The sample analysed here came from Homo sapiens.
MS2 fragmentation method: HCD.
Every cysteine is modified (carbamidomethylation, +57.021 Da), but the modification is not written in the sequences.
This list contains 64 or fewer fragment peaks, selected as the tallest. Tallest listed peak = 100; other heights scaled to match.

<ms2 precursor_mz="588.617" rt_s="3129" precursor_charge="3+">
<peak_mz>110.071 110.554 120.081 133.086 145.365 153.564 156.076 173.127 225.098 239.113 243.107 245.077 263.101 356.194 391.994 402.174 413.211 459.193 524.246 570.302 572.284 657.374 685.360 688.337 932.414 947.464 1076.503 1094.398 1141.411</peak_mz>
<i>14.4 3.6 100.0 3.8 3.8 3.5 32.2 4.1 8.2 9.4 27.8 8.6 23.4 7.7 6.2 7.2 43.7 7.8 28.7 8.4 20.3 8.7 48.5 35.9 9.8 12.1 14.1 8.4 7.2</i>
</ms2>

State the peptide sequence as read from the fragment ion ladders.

The precursor ion (m/z 588.617, charge 3+) has a neutral mass of 1762.829 Da.

Starting from water plus a proton (19.018), the y series reads from the C-terminus:
y1 156.076: +137.058 = H
y2 243.107: +87.031 = S
y3 356.194: +113.087 = L/I
y4 413.211: +57.017 = G
y6 688.337: +275.126 = a gap that may be F + Q, or K + M(+15.99) (this step gives no order)
y8 932.414: +244.077 = a gap that may be D + E, or M(+15.99) + P (this step gives no order)
Delta (MH+ - last y): 831.42 = residues not identified by this step

b ladder as read from the N-terminus, with a proton (1.007) as the base:
b2 239.113: +238.106 = a gap that may be H + T (this step gives no order)
b3 402.174: +163.061 = Y
b4 459.193: +57.019 = G
b5 572.284: +113.091 = L/I
b6 685.360: +113.076 = L/I
b8 947.464: +262.104 = a gap that may be D + F (this step gives no order)
b9 1076.503: +129.039 = E

b 685.360 plus y 932.414 differs from the neutral mass plus two protons by 147.07 = F
b 947.464 plus y 932.414 differs from the neutral mass plus two protons by 115.03 = D

From these steps alone: (238.106 Da)YGLLFDE(275.126 Da)GLSH. Leu and Ile weigh the same, so both are written L.

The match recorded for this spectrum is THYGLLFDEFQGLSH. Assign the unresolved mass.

TH accounts for the 238.106 gap (calc. 238.107).
FQ accounts for the 275.126 gap (calc. 275.127).
Its calculated mass is 1762.831 Da, and the precursor gives 1762.829.

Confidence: high, 99%
Fragment assignments: 120.081 = imm(F), 685.360 = b6, 413.211 = y4, 688.337 = y6, 156.076 = y1, 524.246 = y5-NH3, 243.107 = y2, 263.101 = internal FD, 572.284 = b5, 110.071 = imm(H), 1076.503 = b9, 947.464 = b8, 932.414 = y8, 239.113 = b2, 657.374 = a6, 245.077 = internal DE, 225.098 = y2-H2O, 459.193 = b4, 356.194 = y3, 402.174 = b3